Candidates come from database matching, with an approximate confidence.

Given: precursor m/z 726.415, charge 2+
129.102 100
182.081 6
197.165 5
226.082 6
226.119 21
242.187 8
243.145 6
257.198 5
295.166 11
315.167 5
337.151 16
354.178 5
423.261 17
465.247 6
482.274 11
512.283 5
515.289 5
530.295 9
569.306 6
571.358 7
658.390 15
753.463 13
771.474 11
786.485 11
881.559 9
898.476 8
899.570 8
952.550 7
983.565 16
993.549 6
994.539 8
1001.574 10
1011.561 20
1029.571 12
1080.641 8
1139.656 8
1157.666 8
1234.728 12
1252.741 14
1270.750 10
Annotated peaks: b9-H2O (1011.56); y3 (423.26); b11-H2O (1252.74); b9 (1029.57); b4-H2O (482.27); y2 (295.17); a9 (1001.57); b11 (1270.75); b8-H2O (898.48); b10-H2O (1139.66); y9 (1080.64); b10 (1157.67); y8 (952.55); b2-H2O (226.08); b5-H2O (569.31); y1 (182.08); NSI internal (315.17); b9(2+) (515.29); b3-H2O (354.18)
Interpretation: ENKKSKNSIKLY - probable, 90%
Elemental formula: C64H110N18O20
Theoretical neutral mass: 1450.8144 Da
From protein: Heat shock protein 90 (hsp-90, Q18688)
Residues: 324-335
Taxon: Caenorhabditis elegans
Order not shown by the fragments: E1-K3, S5-I9

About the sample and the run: Sample: Caenorhabditis elegans. Sample conditions: strain: syp-4::ha(ie29); gfp::cosa-1(meIs8); genotype: HA-tagged SYP-4, GFP-tagged COSA-1; material: meiotic nuclei from germline; time: young adult (48 hours after L1); medium: peptone-enriched nematode growth medium with E. coli OP50; treatment: bait: anti-HA antibody (SYP-4::HA); extract: anti-HA immunoprecipitation, in-gel digestion. Cleaved with chymotrypsin.